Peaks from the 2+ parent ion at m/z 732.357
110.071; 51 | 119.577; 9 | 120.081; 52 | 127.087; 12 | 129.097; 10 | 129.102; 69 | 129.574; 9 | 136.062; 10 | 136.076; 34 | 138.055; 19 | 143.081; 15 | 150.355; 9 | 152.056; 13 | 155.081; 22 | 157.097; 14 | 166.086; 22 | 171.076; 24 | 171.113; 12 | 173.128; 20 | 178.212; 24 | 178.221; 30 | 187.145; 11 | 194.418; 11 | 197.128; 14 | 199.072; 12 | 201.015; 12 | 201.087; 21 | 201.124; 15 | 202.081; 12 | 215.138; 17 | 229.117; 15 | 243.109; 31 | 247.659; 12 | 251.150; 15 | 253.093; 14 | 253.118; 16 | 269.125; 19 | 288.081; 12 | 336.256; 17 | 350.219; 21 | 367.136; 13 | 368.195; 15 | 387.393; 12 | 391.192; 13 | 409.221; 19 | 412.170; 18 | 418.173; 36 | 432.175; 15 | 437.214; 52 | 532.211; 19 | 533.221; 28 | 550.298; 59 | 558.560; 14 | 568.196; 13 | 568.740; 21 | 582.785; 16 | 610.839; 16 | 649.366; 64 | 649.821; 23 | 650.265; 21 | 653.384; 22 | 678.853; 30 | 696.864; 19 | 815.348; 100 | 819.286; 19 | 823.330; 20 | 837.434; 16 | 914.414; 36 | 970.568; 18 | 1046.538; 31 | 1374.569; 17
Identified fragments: 166.086: y1 +F, 418.173: y3 +HD, 532.211: y4 +N, 815.348: y6 +PW, 914.414: y7 +V, 582.785: y9 2+ +HL, 201.087: b2 +AE, 437.214: b4 +VH, 550.298: b5 +L, 649.366: b6 +V, 1046.538: b9 +PWN, 649.821: b11 2+ +HD, 409.221: a4, 350.219: internal-VHL, 367.136: internal-NHD, 650.265: internal-PWNHD, 110.071: imm(H), 120.081: imm(F)
Top hit: AEVHLVPWNHDF, 99%
PTMs: none
Chemical formula: C69H94N18O18
Theoretical neutral mass: 1462.6993 Da
Cleavages seen: 8 of 11
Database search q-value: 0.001
Precursor neutral mass: 1462.699 Da
Order not fixed by the main ion series: A1-E2, P7-W8, H10-D11

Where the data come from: The analysed material came from Homo sapiens. The sample: extract: HLA-I bound peptides (immunoprecipitation). The peptides were analyzed without enzymatic digestion. Instrument: Orbitrap Fusion Lumos, HCD.